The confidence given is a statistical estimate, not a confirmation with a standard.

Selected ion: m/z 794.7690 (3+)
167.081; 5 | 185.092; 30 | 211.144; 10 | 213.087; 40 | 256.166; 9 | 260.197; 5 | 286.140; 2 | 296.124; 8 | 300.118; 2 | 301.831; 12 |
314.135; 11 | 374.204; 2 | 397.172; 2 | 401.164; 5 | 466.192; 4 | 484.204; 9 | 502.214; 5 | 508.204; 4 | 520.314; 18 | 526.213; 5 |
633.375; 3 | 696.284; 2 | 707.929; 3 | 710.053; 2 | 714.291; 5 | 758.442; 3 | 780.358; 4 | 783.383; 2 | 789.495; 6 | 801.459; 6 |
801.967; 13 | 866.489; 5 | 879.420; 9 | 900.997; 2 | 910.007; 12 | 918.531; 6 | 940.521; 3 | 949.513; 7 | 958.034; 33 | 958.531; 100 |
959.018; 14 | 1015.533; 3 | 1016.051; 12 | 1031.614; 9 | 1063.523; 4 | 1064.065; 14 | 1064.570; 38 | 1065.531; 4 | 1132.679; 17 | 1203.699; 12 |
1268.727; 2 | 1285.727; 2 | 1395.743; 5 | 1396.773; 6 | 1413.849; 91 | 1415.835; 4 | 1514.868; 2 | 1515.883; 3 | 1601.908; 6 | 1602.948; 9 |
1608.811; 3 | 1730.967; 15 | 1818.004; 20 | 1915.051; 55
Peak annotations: y2 = 260.197; y4 = 520.314; y6 = 789.495; y7 = 918.531; y8 = 1031.614; y9 = 1132.679; y10 = 1203.699; y12 = 1413.849; y13 = 1514.868; y14 = 1601.908; y14++ = 801.459; y15 = 1730.967; y16 = 1818.004; y17 = 1915.051; y17++ = 958.034; y18++ = 1015.533; y19++ = 1064.065; b3 = 256.166; y16-NH3++ = 900.997; y17-NH3++ = 949.513; int PS-H2O = 167.081; int PS = 185.092; int IP = 211.144; int PD = 213.087; int STP = 286.140; int PSE-H2O = 296.124; int DPS = 300.118; int PSE = 314.135; int LPY = 374.204; int PDPS = 397.172; int PSES = 401.164; int PSEST = 502.214; int PDPSE = 526.213; y13 isotope = 1515.883
Peptide call: AAIPDPSESTPLATLERLPYLK
Probability correct: 0.99
Mods: none | Formula: C108H176N26O34 | Monoisotopic mass: 2381.2842 Da | Precursor mass error: +0.4 ppm | Matched intensity: 61% | Bonds covered: 15 of 21 | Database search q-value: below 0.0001 | Neutral mass: 2381.285 Da | Residues the ladder does not order: A1-I3, P11-L12, R17-L18, P19-Y20, L21-K22

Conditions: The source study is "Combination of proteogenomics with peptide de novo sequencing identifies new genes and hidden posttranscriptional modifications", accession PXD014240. Organism of origin: Sordaria macrospora. The sample: strain: R19027 (wild type); genotype: wild type; genome: PRJNA391581; material: mycelium; time: 7 days; medium: BMM liquid medium; method: trypsin digestion, pH 8. Proteolysis: trypsin.